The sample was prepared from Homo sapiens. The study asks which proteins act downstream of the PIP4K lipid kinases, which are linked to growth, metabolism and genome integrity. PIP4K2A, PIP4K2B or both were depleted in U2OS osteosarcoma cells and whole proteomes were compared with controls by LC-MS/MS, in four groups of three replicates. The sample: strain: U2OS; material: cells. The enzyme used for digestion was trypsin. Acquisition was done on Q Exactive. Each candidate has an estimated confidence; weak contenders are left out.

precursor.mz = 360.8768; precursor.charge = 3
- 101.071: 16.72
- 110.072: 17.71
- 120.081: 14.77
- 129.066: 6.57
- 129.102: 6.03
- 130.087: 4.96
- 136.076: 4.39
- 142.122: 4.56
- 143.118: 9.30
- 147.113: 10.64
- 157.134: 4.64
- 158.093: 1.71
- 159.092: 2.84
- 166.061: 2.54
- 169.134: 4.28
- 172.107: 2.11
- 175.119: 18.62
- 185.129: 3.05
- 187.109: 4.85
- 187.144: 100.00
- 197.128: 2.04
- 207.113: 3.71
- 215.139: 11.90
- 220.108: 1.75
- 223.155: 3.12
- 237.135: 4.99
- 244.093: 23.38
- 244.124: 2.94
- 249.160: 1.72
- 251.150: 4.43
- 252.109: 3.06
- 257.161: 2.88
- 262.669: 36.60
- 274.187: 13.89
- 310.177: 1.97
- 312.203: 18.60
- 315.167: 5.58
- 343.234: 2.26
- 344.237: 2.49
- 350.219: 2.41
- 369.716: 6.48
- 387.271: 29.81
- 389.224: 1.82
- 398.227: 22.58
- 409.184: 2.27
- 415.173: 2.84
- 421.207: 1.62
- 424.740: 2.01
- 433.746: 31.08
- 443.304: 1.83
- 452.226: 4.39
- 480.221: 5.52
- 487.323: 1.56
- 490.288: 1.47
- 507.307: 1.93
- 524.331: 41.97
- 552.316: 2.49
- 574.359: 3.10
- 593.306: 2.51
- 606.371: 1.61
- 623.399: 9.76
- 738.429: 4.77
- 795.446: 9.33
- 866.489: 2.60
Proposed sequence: TLAGDVHIVR (prob. 0.99)
Mods: none
Formula: C47H81N15O14
Mass error: -0.2 ppm
Matched intensity: 79%
Backbone bonds with an ion: 9 of 9
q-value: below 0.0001
From protein: Vacuolar protein sorting-associated protein 29 (VPS29, Q9UBQ0)
Species: Homo sapiens
Measured neutral mass: 1079.609 Da
Stretches of unproven order: none
Identified fragments:
- 101.071: internal-AG-CO
- 110.072: imm H
- 129.066: internal-AG
- 157.134: internal-LA-CO
- 158.093: y1-NH3
- 175.119: y1
- 185.129: internal-LA
- 187.144: a2
- 197.128: b2-H2O
- 215.139: b2
- 223.155: internal-HI-CO
- 237.135: internal-VH
- 244.093: internal-AGD
- 251.150: internal-HI
- 257.161: y2-NH3
- 262.669: y4^2+
- 274.187: y2
- 312.203: y5^2+
- 350.219: internal-VHI
- 369.716: y6^2+
- 387.271: y3
- 389.224: y7-H2O^2+
- 398.227: y7^2+
- 409.184: internal-GDVH
- 424.740: y8-H2O^2+
- 433.746: y8^2+
- 490.288: y9^2+
- 507.307: y4-NH3
- 524.331: y4
- 606.371: y5-NH3
- 623.399: y5
- 738.429: y6
- 795.446: y7
- 866.489: y8